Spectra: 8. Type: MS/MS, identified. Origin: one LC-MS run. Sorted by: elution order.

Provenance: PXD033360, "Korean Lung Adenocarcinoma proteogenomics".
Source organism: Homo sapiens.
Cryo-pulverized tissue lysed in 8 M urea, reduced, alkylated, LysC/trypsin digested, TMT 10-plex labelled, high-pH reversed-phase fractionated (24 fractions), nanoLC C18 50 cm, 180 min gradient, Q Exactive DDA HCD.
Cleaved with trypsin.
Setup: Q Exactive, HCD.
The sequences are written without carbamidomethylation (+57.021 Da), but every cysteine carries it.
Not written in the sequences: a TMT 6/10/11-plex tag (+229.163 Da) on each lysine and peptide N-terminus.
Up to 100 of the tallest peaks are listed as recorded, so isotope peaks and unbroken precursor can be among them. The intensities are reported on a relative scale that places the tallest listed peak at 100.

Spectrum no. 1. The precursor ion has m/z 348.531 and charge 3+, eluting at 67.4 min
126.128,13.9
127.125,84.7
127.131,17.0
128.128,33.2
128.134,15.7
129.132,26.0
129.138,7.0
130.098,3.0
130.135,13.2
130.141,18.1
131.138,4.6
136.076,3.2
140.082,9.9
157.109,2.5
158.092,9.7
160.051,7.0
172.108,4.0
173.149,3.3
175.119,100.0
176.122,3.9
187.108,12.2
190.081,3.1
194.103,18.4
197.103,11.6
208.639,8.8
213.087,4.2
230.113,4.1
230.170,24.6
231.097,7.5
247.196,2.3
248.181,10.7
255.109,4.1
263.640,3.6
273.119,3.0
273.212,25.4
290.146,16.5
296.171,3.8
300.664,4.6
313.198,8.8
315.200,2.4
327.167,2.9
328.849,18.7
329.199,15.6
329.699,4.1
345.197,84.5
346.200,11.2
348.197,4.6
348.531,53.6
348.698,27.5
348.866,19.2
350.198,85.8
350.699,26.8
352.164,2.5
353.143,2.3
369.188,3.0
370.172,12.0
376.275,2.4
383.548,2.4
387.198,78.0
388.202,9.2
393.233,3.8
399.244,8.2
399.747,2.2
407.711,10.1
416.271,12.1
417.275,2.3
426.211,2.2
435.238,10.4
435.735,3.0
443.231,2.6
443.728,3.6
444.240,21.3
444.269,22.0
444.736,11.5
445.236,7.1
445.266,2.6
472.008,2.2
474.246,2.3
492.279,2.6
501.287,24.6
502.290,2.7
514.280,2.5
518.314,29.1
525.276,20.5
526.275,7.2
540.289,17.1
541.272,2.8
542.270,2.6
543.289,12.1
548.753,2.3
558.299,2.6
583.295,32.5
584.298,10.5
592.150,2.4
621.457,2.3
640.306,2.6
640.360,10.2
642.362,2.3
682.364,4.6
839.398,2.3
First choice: DVGRPDR, 99%
Annotation: 126.128 [reporter], 127.125 [reporter], 127.131 [reporter], 128.128 [reporter], 128.134 [reporter], 129.132 [reporter], 129.138 [reporter], 130.135 [reporter], 130.141 [reporter], 131.138 [reporter], 157.109 [y1-H2O], 158.092 [y1-NH3], 175.119 [y1], 176.122 [y1 M+1], 194.103 [y3++], 213.087 [PD internal], 230.170 [intact tag], 263.640 [y4-NH3++], 273.119 [y2-NH3], 290.146 [y2], 300.664 [y5++], 313.198 [VGR internal], 329.199 [b4++], 329.699 [b4++ M+1], 345.197 [b1], 346.200 [b1 M+1], 348.531 [precursor+++], 348.866 [precursor+++ M+1], 350.198 [y6++], 350.699 [y6++ M+1], 369.188 [y3-H2O], 370.172 [y3-NH3], 387.198 [y3], 388.202 [y3 M+1], 416.271 [a2], 417.275 [a2 M+1], 426.211 [GRPD internal], 435.238 [b6++], 435.735 [b6++ M+1], 444.269 [b2], 501.287 [b3], 502.290 [b3 M+1], 583.295 [y5-NH3], 584.298 [y5-NH3 M+1], 640.360 [b4-NH3], 682.364 [y6-NH3]

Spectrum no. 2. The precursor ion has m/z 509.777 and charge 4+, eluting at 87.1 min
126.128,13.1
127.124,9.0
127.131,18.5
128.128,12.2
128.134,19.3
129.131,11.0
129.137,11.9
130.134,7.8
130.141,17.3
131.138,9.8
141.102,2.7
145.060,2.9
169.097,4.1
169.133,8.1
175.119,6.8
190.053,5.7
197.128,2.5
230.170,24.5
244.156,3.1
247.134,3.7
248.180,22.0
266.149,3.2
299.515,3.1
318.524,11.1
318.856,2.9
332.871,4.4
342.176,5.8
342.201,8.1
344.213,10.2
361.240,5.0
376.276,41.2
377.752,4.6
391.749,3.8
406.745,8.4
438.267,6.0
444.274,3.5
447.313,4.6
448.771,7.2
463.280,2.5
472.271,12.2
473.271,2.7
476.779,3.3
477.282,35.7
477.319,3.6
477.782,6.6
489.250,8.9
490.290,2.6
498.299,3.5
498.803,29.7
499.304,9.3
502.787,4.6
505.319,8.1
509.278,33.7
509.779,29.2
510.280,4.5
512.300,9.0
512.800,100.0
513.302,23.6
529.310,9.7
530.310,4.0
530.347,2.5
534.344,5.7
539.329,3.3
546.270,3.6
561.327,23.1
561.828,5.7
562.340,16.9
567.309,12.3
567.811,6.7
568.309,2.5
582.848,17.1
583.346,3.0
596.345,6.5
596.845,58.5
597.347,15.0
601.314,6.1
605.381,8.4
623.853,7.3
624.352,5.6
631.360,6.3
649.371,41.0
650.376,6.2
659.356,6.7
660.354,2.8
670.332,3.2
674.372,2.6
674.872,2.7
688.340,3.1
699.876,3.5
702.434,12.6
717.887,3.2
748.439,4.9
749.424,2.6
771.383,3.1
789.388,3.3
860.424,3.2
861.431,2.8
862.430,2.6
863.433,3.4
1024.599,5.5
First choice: NQESTLEENRQTK with an M+1 precursor, 99%
Annotation: 126.128 [reporter], 127.124 [reporter], 127.131 [reporter], 128.128 [reporter], 128.134 [reporter], 129.131 [reporter], 129.137 [reporter], 130.134 [reporter], 130.141 [reporter], 131.138 [reporter], 230.170 [intact tag], 344.213 [b1], 376.276 [y1], 438.267 [y5++], 444.274 [a2], 472.271 [b2], 473.271 [b2 M+1], 477.319 [y2], 502.787 [y6++], 567.309 [y7++], 567.811 [y7++ M+1], 568.309 [y7++ M+2], 601.314 [b3], 605.381 [y3], 623.853 [y8++], 624.352 [y8++ M+1], 660.354 [a4], 670.332 [b4-H2O], 674.372 [y9++], 674.872 [y9++ M+1], 688.340 [b4], 717.887 [y10++], 771.383 [b5-H2O], 789.388 [b5]

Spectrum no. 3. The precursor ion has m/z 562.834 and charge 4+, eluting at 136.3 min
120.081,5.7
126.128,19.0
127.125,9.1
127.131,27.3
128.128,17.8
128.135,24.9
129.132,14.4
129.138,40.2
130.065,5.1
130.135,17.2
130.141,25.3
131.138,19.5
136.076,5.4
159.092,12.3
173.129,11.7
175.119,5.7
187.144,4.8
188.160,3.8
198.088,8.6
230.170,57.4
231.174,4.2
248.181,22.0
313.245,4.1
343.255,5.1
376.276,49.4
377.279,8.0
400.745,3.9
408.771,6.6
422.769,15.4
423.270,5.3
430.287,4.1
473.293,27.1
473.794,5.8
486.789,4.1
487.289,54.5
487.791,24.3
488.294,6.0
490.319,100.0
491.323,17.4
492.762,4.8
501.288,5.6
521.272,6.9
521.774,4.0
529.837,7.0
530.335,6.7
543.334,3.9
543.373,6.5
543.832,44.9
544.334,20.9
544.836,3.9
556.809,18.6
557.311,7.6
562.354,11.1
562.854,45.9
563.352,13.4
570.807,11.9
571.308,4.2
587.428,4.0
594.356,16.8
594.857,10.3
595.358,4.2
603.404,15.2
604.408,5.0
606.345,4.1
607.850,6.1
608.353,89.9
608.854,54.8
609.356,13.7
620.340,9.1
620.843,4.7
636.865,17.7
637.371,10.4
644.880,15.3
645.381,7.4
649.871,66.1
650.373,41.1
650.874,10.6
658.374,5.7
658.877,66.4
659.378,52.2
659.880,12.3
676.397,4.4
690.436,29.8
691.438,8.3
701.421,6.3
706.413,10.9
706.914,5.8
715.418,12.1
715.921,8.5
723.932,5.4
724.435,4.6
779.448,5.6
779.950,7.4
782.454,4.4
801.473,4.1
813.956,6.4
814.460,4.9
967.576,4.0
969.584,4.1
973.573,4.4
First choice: KQEELETLQSINK with an M+1 precursor, 99%
Annotation: 126.128 [reporter], 127.125 [reporter], 127.131 [reporter], 128.128 [reporter], 128.135 [reporter], 129.132 [reporter], 129.138 [reporter], 130.135 [reporter], 130.141 [reporter], 131.138 [reporter], 230.170 [intact tag], 231.174 [intact tag M+1], 376.276 [y1], 377.279 [y1 M+1], 400.745 [y5-H2O++], 422.769 [b3++], 423.270 [b3++ M+1], 473.293 [y2-NH3], 487.289 [b4++], 487.791 [b4++ M+1], 488.294 [b4++ M+2], 490.319 [y2], 491.323 [y2 M+1], 543.832 [b5++], 544.334 [b5++ M+1], 544.836 [b5++ M+2], 587.428 [b1], 603.404 [y3], 604.408 [y3 M+1], 608.353 [b6++], 608.854 [b6++ M+1], 609.356 [b6++ M+2], 649.871 [b7-H2O++], 650.373 [b7-H2O++ M+1], 650.874 [b7-H2O++ M+2], 658.877 [b7++], 659.378 [b7++ M+1], 659.880 [b7++ M+2], 690.436 [y4], 691.438 [y4 M+1], 706.413 [b8-H2O++], 706.914 [b8-H2O++ M+1], 715.418 [b8++], 715.921 [b8++ M+1], 779.448 [b9++], 779.950 [b9++ M+1], 801.473 [y5-NH3], 813.956 [b10-H2O++], 814.460 [b10-H2O++ M+1], 973.573 [b4]

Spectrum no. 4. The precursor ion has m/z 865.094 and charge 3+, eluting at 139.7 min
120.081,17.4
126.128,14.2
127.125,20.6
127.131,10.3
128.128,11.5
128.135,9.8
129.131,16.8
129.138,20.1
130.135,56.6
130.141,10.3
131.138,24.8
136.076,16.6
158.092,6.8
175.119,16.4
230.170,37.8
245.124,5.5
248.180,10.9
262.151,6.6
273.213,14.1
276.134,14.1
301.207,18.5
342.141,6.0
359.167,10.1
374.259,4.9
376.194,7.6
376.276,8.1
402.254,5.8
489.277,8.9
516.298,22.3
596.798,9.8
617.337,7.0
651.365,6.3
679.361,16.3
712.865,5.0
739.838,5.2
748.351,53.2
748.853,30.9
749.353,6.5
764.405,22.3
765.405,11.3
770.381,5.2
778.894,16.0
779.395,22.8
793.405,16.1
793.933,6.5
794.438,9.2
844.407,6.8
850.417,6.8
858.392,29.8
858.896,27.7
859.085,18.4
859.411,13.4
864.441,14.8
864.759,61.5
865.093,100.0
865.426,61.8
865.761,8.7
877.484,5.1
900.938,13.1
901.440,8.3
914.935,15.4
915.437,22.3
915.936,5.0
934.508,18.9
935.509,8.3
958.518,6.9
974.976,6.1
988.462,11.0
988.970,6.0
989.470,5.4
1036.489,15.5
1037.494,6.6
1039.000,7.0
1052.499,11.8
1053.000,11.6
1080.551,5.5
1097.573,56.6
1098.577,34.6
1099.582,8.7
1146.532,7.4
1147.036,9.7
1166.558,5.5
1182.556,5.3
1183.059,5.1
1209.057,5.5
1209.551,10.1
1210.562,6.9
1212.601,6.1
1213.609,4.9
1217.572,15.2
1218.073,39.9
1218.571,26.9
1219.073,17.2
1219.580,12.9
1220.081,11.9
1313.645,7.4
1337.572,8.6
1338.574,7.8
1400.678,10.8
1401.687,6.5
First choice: ATNYNAGDRSTDYGIFQINSR with an M+1 precursor, 99%
Annotation: 120.081 [immonium F], 126.128 [reporter], 127.125 [reporter], 127.131 [reporter], 128.128 [reporter], 128.135 [reporter], 129.131 [reporter], 129.138 [reporter], 130.135 [reporter], 130.141 [reporter], 131.138 [reporter], 136.076 [immonium Y], 158.092 [y1-NH3], 175.119 [y1], 230.170 [intact tag], 245.124 [y2-NH3], 262.151 [y2], 273.213 [a1], 276.134 [FQ internal], 301.207 [b1], 359.167 [y3-NH3], 374.259 [a2], 376.194 [y3], 402.254 [b2], 489.277 [y4], 516.298 [b3], 596.798 [b9++], 617.337 [y5], 651.365 [a4], 679.361 [b4], 739.838 [b12-NH3++], 748.351 [b12++], 748.853 [b12++ M+1], 749.353 [b12++ M+2], 764.405 [y6], 765.405 [a5], 770.381 [y13-NH3++], 778.894 [y13++], 779.395 [y13++ M+1], 793.405 [b5], 858.392 [b14++], 858.896 [b14++ M+1], 859.085 [precursor-NH3+++], 864.759 [precursor+++], 865.093 [precursor+++ M+1], 865.426 [precursor+++ M+2], 865.761 [precursor+++ M+3], 877.484 [y7], 914.935 [b15++], 915.437 [b15++ M+1], 915.936 [b15++ M+2], 934.508 [y8], 935.509 [y8 M+1], 988.462 [b16++], 988.970 [b16++ M+1], 989.470 [b16++ M+2], 1036.489 [b8], 1037.494 [b8 M+1], 1052.499 [b17++], 1053.000 [b17++ M+1], 1080.551 [y9-NH3], 1097.573 [y9], 1098.577 [y9 M+1], 1099.582 [y9 M+2], 1146.532 [y20++], 1147.036 [y20++ M+1], 1212.601 [y10], 1213.609 [y10 M+1], 1313.645 [y11], 1400.678 [y12], 1401.687 [y12 M+1]

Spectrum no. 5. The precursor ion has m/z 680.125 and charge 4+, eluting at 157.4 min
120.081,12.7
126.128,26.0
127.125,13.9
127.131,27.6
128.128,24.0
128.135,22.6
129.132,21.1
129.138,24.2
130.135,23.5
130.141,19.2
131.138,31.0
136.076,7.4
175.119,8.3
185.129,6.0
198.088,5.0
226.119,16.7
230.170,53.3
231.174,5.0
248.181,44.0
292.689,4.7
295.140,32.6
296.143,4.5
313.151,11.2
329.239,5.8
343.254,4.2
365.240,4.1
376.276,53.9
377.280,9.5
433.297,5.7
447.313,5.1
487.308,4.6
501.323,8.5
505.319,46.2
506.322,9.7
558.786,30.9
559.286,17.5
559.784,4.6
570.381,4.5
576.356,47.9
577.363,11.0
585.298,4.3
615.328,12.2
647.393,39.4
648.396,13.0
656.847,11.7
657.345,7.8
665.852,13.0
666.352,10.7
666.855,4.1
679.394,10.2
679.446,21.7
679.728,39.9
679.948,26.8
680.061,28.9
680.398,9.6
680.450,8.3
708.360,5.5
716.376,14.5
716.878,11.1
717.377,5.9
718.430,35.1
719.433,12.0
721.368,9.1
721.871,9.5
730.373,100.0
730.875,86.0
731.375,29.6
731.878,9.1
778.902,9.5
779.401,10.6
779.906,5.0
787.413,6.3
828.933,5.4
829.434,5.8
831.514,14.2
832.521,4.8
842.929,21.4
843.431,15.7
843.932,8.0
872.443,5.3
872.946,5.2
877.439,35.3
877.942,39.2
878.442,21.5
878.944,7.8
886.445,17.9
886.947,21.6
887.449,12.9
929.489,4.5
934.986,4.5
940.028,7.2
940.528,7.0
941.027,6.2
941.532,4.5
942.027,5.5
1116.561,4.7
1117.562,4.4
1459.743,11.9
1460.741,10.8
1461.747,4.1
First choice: VWSRNEDITEPQSILAAAEK with an M+2 precursor, 99%
Annotation: 126.128 [reporter], 127.125 [reporter], 127.131 [reporter], 128.128 [reporter], 128.135 [reporter], 129.132 [reporter], 129.138 [reporter], 130.135 [reporter], 130.141 [reporter], 131.138 [reporter], 185.129 [LA internal], 226.119 [PQ internal], 230.170 [intact tag], 231.174 [intact tag M+1], 295.140 [PQS-H2O internal], 296.143 [PQS-H2O internal M+1], 313.151 [PQS internal], 329.239 [b1], 376.276 [y1], 377.280 [y1 M+1], 487.308 [y2-H2O], 505.319 [y2], 506.322 [y2 M+1], 558.786 [b7++], 559.286 [b7++ M+1], 559.784 [b7++ M+2], 576.356 [y3], 577.363 [y3 M+1], 615.328 [b8++], 647.393 [y4], 648.396 [y4 M+1], 656.847 [b9-H2O++], 657.345 [b9-H2O++ M+1], 665.852 [b9++], 666.352 [b9++ M+1], 666.855 [b9++ M+2], 718.430 [y5], 719.433 [y5 M+1], 721.368 [b10-H2O++], 721.871 [b10-H2O++ M+1], 730.373 [b10++], 730.875 [b10++ M+1], 731.375 [b10++ M+2], 731.878 [b10++ M+3], 778.902 [b11++], 779.401 [b11++ M+1], 779.906 [b11++ M+2], 831.514 [y6], 832.521 [y6 M+1], 842.929 [b12++], 843.431 [b12++ M+1], 843.932 [b12++ M+2], 877.439 [b13-H2O++], 877.942 [b13-H2O++ M+1], 878.442 [b13-H2O++ M+2], 878.944 [b13-H2O++ M+3], 886.445 [b13++], 886.947 [b13++ M+1], 887.449 [b13++ M+2], 1116.561 [b7], 1117.562 [b7 M+1], 1459.743 [b10], 1460.741 [b10 M+1], 1461.747 [b10 M+2]

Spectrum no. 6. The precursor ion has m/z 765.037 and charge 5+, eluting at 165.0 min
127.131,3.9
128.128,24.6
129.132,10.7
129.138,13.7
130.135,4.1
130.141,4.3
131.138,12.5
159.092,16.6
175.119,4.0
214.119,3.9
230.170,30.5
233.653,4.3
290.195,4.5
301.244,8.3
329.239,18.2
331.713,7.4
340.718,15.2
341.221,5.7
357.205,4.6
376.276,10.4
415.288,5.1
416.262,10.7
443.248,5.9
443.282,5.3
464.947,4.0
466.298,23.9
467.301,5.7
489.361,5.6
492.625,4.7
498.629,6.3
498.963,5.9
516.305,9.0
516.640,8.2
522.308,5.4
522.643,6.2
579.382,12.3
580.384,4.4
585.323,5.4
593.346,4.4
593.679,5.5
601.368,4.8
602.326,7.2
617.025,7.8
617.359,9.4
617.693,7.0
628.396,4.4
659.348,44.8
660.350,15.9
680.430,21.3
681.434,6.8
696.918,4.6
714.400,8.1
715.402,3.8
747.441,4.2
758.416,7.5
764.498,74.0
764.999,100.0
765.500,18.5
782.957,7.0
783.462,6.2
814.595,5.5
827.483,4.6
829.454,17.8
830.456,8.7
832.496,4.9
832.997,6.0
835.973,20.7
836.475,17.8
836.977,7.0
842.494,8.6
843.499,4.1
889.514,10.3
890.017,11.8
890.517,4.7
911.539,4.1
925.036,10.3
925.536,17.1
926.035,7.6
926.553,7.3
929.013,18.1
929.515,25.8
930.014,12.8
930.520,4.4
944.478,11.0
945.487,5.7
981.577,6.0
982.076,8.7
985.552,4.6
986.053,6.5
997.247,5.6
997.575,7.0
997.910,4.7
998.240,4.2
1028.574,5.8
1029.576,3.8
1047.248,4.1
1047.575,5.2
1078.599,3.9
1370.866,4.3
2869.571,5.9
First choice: VHLTPEEKTAVNALWGKVNVDAVGGEALGR with an M+3 precursor, 99%
Annotation: 127.131 [reporter], 128.128 [reporter], 129.132 [reporter], 129.138 [reporter], 130.135 [reporter], 130.141 [reporter], 131.138 [reporter], 159.092 [immonium W], 175.119 [y1], 214.119 [VN internal], 230.170 [intact tag], 233.653 [b2++], 290.195 [b3++], 301.244 [a1], 329.239 [b1], 331.713 [b4-H2O++], 340.718 [b4++], 341.221 [b4++ M+1], 415.288 [GK internal], 416.262 [y4], 464.947 [b8+++], 466.298 [b2], 467.301 [b2 M+1], 498.629 [b9+++], 498.963 [b9+++ M+1], 522.308 [b10+++], 522.643 [b10+++ M+1], 579.382 [b3], 580.384 [b3 M+1], 593.346 [b12+++], 593.679 [b12+++ M+1], 601.368 [WGK internal], 602.326 [y6], 617.025 [b13+++], 617.359 [b13+++ M+1], 617.693 [b13+++ M+2], 628.396 [GKVN internal], 659.348 [y7], 660.350 [y7 M+1], 680.430 [b4], 681.434 [b4 M+1], 696.918 [b8++], 747.441 [b9++], 758.416 [y8], 782.957 [b10++], 783.462 [b10++ M+1], 829.454 [y9], 830.456 [y9 M+1], 832.496 [b11++], 832.997 [b11++ M+1], 835.973 [y15++], 836.475 [y15++ M+1], 836.977 [y15++ M+2], 889.514 [b12++], 890.017 [b12++ M+1], 890.517 [b12++ M+2], 925.036 [b13++], 925.536 [b13++ M+1], 926.035 [b13++ M+2], 929.013 [y16++], 929.515 [y16++ M+1], 930.014 [y16++ M+2], 930.520 [y16++ M+3], 944.478 [y10], 945.487 [y10 M+1], 981.577 [b14++], 982.076 [b14++ M+1], 985.552 [y17++], 986.053 [y17++ M+1], 997.247 [b21+++], 997.575 [b21+++ M+1], 997.910 [b21+++ M+2], 998.240 [b21+++ M+3]

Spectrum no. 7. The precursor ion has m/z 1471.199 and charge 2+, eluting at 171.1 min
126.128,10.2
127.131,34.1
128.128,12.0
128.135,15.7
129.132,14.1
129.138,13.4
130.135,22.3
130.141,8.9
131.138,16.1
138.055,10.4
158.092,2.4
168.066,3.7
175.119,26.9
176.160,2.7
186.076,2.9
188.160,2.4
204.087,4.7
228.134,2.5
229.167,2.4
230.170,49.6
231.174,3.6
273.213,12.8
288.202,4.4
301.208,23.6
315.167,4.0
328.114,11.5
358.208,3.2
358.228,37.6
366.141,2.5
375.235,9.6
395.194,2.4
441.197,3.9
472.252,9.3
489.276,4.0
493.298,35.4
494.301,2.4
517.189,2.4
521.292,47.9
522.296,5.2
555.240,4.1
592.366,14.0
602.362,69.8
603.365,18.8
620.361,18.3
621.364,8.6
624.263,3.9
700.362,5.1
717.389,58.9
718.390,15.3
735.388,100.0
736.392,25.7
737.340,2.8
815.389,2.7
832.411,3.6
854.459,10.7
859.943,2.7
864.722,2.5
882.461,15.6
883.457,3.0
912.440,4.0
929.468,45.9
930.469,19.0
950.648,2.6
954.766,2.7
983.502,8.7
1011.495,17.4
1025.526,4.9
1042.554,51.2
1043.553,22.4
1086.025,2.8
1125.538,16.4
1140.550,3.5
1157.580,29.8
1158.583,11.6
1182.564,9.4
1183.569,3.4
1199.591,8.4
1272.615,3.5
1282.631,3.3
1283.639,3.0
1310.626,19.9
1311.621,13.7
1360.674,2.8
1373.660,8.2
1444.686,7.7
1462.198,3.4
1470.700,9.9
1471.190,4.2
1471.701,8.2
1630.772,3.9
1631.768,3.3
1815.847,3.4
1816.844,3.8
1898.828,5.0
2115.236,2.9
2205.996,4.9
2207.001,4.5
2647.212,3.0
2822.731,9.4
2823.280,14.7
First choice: AGYVDFENGQWATDDIPDDLNSIR with an M+1 precursor, 99%
Annotation: 126.128 [reporter], 127.131 [reporter], 128.128 [reporter], 128.135 [reporter], 129.132 [reporter], 129.138 [reporter], 130.135 [reporter], 130.141 [reporter], 131.138 [reporter], 158.092 [y1-NH3], 175.119 [y1], 228.134 [LN internal], 230.170 [intact tag], 231.174 [intact tag M+1], 273.213 [a1], 288.202 [y2], 301.208 [b1], 315.167 [LNS internal], 328.114 [PDD internal], 358.208 [y3-NH3], 358.228 [b2], 375.235 [y3], 441.197 [DDIP internal], 472.252 [y4-NH3], 489.276 [y4], 493.298 [a3], 494.301 [a3 M+1], 521.292 [b3], 522.296 [b3 M+1], 555.240 [PDDLN internal], 592.366 [a4], 602.362 [y5], 603.365 [y5 M+1], 620.361 [b4], 621.364 [b4 M+1], 700.362 [y6-NH3], 717.389 [y6], 718.390 [y6 M+1], 735.388 [b5], 736.392 [b5 M+1], 815.389 [y7-NH3], 832.411 [y7], 854.459 [a6], 882.461 [b6], 883.457 [b6 M+1], 912.440 [y8-NH3], 929.468 [y8], 930.469 [y8 M+1], 983.502 [a7], 1011.495 [b7], 1025.526 [y9-NH3], 1042.554 [y9], 1043.553 [y9 M+1], 1125.538 [b8], 1140.550 [y10-NH3], 1157.580 [y10], 1158.583 [y10 M+1], 1182.564 [b9], 1183.569 [b9 M+1], 1272.615 [y11], 1282.631 [a10], 1283.639 [a10 M+1], 1310.626 [b10], 1311.621 [b10 M+1], 1373.660 [y12], 1444.686 [y13], 1470.700 [precursor++], 1471.190 [precursor++ M+1], 1471.701 [precursor++ M+2], 1630.772 [y14], 1631.768 [y14 M+1], 1815.847 [y16], 1816.844 [y16 M+1], 1898.828 [b15], 2205.996 [y19], 2207.001 [y19 M+1]

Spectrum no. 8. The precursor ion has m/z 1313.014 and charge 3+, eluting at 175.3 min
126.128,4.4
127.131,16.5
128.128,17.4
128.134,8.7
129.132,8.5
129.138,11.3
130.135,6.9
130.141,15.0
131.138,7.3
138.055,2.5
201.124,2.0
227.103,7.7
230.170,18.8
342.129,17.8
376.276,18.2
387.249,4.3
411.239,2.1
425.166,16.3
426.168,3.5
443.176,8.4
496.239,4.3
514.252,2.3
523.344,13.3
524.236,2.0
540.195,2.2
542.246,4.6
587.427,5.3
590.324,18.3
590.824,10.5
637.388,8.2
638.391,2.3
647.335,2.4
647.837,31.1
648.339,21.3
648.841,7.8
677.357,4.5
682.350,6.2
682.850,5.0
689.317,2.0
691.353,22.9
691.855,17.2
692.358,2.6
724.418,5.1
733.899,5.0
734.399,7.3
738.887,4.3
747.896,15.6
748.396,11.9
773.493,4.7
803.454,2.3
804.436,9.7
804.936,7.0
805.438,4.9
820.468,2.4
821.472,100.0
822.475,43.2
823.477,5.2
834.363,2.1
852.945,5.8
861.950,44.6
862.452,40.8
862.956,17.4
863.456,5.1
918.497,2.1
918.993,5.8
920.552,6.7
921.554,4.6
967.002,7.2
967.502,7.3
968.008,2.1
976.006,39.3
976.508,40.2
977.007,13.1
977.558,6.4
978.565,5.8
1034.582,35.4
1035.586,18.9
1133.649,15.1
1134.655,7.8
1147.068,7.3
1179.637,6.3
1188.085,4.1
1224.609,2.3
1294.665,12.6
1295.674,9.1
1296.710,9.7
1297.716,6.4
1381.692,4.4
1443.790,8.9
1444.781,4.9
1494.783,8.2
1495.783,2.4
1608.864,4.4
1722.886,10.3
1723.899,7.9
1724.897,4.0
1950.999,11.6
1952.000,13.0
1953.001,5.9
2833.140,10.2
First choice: KGEFSGDDSLLDLDPEDTVFYVGGVPSNFK with an M+2 precursor, 99%
Annotation: 126.128 [reporter], 127.131 [reporter], 128.128 [reporter], 128.134 [reporter], 129.132 [reporter], 129.138 [reporter], 130.135 [reporter], 130.141 [reporter], 131.138 [reporter], 201.124 [SL internal], 227.103 [PE internal], 230.170 [intact tag], 342.129 [DPE internal], 376.276 [y1], 387.249 [b3++], 411.239 [y5++], 443.176 [PEDT internal], 523.344 [y2], 542.246 [PEDTV internal], 587.427 [b1], 590.324 [b7++], 590.824 [b7++ M+1], 637.388 [y3], 638.391 [y3 M+1], 647.837 [b8++], 648.339 [b8++ M+1], 648.841 [b8++ M+2], 682.350 [b9-H2O++], 682.850 [b9-H2O++ M+1], 689.317 [PEDTVF internal], 691.353 [b9++], 691.855 [b9++ M+1], 692.358 [b9++ M+2], 724.418 [y4], 738.887 [b10-H2O++], 747.896 [b10++], 748.396 [b10++ M+1], 773.493 [b3], 803.454 [y5-H2O], 804.436 [b11++], 804.936 [b11++ M+1], 805.438 [b11++ M+2], 821.472 [y5], 822.475 [y5 M+1], 823.477 [y5 M+2], 852.945 [b12-H2O++], 861.950 [b12++], 862.452 [b12++ M+1], 862.956 [b12++ M+2], 863.456 [b12++ M+3], 918.497 [b13++], 918.993 [b13++ M+1], 920.552 [b4], 921.554 [b4 M+1], 967.002 [b14-H2O++], 967.502 [b14-H2O++ M+1], 968.008 [b14-H2O++ M+2], 976.006 [b14++], 976.508 [b14++ M+1], 977.007 [b14++ M+2], 977.558 [y7], 978.565 [y7 M+1], 1034.582 [y8], 1035.586 [y8 M+1], 1133.649 [y9], 1134.655 [y9 M+1], 1179.637 [b7], 1188.085 [b18-H2O++], 1294.665 [b8], 1295.674 [b8 M+1], 1296.710 [y10], 1297.716 [y10 M+1], 1381.692 [b9], 1443.790 [y11], 1444.781 [y11 M+1], 1494.783 [b10], 1495.783 [b10 M+1], 1722.886 [b12], 1723.899 [b12 M+1], 1724.897 [b12 M+2], 1950.999 [b14], 1952.000 [b14 M+1], 1953.001 [b14 M+2]